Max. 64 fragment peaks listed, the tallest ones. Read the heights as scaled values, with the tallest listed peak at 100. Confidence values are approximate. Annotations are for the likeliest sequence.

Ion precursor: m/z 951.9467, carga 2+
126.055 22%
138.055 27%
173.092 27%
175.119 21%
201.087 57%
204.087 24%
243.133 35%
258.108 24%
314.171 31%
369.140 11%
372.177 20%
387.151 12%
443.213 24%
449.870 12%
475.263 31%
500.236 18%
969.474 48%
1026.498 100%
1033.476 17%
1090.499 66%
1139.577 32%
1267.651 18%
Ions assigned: 175.119 = y1, 475.263 = y4, 1033.476 = y9, 1090.499 = y10, 201.087 = b2, 314.171 = b3, 443.213 = b4, 969.474 = y9-CH4SO, 1026.498 = y10-CH4SO, 1139.577 = y11-CH4SO, 173.092 = a2, 243.133 = int. EL, 258.108 = int. EQ, 369.140 = int. EEQ-H2O, 372.177 = int. ELE, 387.151 = int. EEQ, 500.236 = int. LEEQ
Plausible peptides:
  AELEEQLGPM[+15.9949]AQDTQAR 90%
Formula: C77H127N23O31S | Monoisotopic mass: 1901.8789 Da | Precursor error: -0.0 ppm | Bond coverage: 7 of 16 | From protein: Apolipoprotein E (APOE, F6VBP9) | Neutral mass: 1901.879 Da

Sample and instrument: The sample was sourced from Equus caballus. Recorded for this sample: material: synovial fluid; extract: ProteoMiner depleted. Protease for the digest: trypsin. Instrument | Q Exactive.